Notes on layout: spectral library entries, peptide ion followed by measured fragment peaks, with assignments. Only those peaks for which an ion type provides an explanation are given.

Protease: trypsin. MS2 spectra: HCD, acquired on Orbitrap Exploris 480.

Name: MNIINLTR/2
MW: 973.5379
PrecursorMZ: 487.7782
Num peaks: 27
104.0534 587 immonium M
158.0935 11 y1-NH3
175.1197 74 y1
199.1815 35 int II-CO
200.1405 92 int NI-CO
218.0974 53 a2
227.1767 15 int II
228.1353 62 int NI
229.0653 123 b2-NH3
246.0920 747 b2
259.1414 29 y2-NH3
276.1678 70 y2
331.1814 17 a3
341.2192 44 int NII
342.1510 37 b3-NH3
359.1765 150 b3
372.2265 25 y3-NH3
389.2526 79 y3
479.2629 16 parent-NH3++
485.2877 10 y4-H2O
503.2962 734 y4
599.3590 32 y5-NH3
616.3809 999 y5
712.4409 13 y6-NH3
729.4647 643 y6
826.4829 58 y7-NH3
843.5092 441 y7
Estimated probability: 99%